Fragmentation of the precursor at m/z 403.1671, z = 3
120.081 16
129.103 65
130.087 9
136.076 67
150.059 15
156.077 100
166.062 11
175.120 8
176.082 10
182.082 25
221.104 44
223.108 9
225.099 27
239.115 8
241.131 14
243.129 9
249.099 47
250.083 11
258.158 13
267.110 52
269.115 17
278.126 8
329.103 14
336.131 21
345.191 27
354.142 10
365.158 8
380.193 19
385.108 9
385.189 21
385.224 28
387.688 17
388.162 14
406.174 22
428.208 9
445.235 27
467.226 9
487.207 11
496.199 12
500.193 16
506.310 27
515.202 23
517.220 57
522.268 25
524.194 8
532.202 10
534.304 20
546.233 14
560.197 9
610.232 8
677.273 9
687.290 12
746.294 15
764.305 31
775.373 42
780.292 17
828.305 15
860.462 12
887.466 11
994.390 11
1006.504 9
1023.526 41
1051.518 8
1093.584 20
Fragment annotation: 136.076 immonium Y | 182.082 y1 | 269.115 y2 | 380.193 b3 | 388.162 y3-H2O | 406.174 y3 | 467.226 b4 | 546.233 y5-CH4SO | 610.232 y5 | 677.273 y6-CH4SO | 764.305 y7-CH4SO | 828.305 y7
Peptide call: LEHSMGM[+15.9949]HSY
Confidence: 85%
Formula: C50H74N14O17S2; Monoisotopic mass: 1206.4798 Da; Precursor mass error: -0.3 ppm; Share of listed intensity explained: 19%; Backbone bonds with an ion: 6 of 9; Protein: Cathepsin S (CTSS, P25774); Position in protein: 64-73; Protein's organism: Homo sapiens

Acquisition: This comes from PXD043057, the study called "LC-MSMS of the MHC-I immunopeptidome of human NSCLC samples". Material from Homo sapiens was analysed. Recorded for this sample: material: lung tumor tissue; clinical group: non-small cell lung carcinoma; extract: MHC class I immunoprecipitation (W6/32), eluted peptides. Protease treatment was omitted before the peptides were measured. Which instrument? orbitrap.